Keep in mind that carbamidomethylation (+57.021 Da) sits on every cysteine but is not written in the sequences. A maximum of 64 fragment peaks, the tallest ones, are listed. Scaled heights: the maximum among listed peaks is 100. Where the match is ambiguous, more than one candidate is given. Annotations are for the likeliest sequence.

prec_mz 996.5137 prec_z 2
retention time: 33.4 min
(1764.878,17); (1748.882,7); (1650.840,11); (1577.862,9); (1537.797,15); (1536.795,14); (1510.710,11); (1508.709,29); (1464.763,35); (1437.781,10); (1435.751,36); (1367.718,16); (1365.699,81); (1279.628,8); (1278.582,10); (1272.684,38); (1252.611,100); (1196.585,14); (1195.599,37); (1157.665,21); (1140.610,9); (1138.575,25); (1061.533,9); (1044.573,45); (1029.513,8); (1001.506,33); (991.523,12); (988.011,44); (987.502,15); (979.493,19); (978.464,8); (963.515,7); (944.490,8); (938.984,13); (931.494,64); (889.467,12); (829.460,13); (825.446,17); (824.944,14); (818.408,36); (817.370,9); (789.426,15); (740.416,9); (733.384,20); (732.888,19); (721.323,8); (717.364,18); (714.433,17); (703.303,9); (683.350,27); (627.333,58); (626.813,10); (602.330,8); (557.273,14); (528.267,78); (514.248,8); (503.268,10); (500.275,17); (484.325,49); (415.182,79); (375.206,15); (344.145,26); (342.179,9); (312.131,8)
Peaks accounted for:
344.145,b3
415.182,b4
484.325,y4
500.275,a5
528.267,b5
626.813,y12++
627.333,b6
683.350,y13++
714.433,y6
732.888,y14++
733.384,y14++ 13C
740.416,b7
789.426,y15++
824.944,y16++
825.446,y16++ 13C
829.460,y7
889.467,y17++
944.490,y8
987.502,precursor-H2O++
988.011,precursor-NH3++
991.523,b10
1001.506,y9
1138.575,y10
1195.599,y11
1252.611,y12
1278.582,b13
1365.699,y13
1464.763,y14
1508.709,b15
1577.862,y15
Leading candidate: DVEALVLGGHGDDMVPLVR [99%]
Modifications: none | Theoretical neutral mass: 1991.0146 Da | Explained intensity: 63% | Organism: Myxococcus xanthus | Precursor neutral mass: 1991.013 Da | Order taken from the database: D1-V2, M14-V15, P16-R19

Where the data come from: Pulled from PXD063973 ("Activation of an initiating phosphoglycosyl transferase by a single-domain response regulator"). The sample is from Myxococcus xanthus DK 1622. Recorded for this sample: strain: DK1622 background; material: cells. Proteins were cut into peptides with trypsin. Measured on Orbitrap Exploris 480 (HCD).